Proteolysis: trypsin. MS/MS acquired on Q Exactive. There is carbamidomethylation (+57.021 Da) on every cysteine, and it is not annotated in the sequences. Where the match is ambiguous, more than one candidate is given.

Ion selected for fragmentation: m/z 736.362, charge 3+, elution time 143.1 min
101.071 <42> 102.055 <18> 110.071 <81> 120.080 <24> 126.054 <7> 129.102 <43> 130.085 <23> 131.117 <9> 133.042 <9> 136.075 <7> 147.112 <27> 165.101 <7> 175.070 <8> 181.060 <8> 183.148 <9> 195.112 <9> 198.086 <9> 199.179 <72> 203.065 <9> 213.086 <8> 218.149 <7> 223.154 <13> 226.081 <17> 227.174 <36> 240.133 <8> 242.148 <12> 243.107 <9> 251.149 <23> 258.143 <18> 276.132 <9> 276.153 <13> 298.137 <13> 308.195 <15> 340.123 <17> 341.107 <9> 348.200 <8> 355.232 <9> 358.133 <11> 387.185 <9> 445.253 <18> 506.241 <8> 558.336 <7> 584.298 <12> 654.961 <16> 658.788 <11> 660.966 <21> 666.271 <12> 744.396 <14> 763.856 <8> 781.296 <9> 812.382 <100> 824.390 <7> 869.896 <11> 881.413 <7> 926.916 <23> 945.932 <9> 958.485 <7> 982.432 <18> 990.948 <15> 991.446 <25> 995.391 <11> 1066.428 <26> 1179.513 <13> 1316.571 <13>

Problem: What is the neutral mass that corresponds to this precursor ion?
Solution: It is 2206.064 Da, since (m/z − 1.00728) × 3 gives that value.

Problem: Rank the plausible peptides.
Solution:
- LLQNDPPIHLADVDCTEEK (confidence 0.99)

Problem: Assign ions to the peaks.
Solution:
101.07	immonium Q
102.06	immonium E
110.07	immonium H
129.10	y1-H2O
130.09	y1-NH3
133.04	immonium C(cam)
147.11	y1
195.11	internal PP
199.18	a2
213.09	internal DP
223.15	internal IH-CO
227.17	b2
242.15	internal LQ
243.11	internal QN
251.15	internal IH
258.14	y2-H2O
276.15	y2
308.20	internal PPI
348.20	internal PIH
355.23	b3
358.13	internal QND
387.19	y3-H2O
445.25	internal PPIH
506.24	y4
558.34	internal PPIHL
584.30	b5
658.79	y11++
660.97	y17+++
666.27	y5
763.86	y13++
781.30	y6
812.38	y14++
869.90	y15++
926.92	y16++
982.43	y17-NH3++
990.95	y17++
991.45	y17++ M+1
995.39	y8
1066.43	y9
1179.51	y10
1316.57	y11